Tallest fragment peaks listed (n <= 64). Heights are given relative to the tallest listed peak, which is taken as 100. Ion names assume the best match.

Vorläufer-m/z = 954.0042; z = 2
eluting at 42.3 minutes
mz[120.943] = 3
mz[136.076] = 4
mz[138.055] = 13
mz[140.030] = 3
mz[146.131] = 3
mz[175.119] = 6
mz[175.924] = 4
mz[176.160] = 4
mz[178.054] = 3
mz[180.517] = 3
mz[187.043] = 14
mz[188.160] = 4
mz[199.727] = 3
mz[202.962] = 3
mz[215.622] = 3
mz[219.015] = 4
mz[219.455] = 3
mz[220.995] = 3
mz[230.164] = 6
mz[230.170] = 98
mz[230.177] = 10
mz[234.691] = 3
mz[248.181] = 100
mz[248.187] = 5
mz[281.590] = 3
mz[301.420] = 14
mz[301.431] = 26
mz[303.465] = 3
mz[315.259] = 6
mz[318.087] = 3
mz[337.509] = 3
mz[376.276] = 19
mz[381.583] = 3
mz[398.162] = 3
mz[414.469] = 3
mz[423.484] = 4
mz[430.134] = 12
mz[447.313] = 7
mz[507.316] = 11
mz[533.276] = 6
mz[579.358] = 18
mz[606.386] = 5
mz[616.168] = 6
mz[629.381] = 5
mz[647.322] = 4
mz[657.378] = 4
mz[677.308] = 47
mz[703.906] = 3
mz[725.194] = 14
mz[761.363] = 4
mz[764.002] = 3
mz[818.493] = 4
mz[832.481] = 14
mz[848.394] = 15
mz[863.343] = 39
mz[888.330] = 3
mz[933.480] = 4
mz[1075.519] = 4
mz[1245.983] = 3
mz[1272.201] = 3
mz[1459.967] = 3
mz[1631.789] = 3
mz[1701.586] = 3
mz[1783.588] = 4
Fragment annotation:
mz,ion
376.276,y1
507.316,y2
606.386,y3
832.481,y5
533.276,b3
647.322,b4
761.363,b5
848.394,b6
1075.519,b8
230.170,tag ion
Peptide call: (+229.16)-SSENNSLNPEVMK(+229.16) (good)
Theoretical neutral mass: 1905.9872 Da
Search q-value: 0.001
Species: Mus musculus
Measured neutral mass: 1905.994 Da
Stretches of unproven order: S1-E3, L7-N8, P9-E10

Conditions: The sample was obtained from Mus musculus. Conditions of this sample: run type: fraction series; material: hippocampus; time: 12 months of age; extract: RIPA-insoluble fraction (8 M urea, 2% SDS); tmt mix: wild type and N40K transgenic; fraction: 33. Digested with trypsin. Mass spectrometer Q Exactive HF, fragmentation HCD.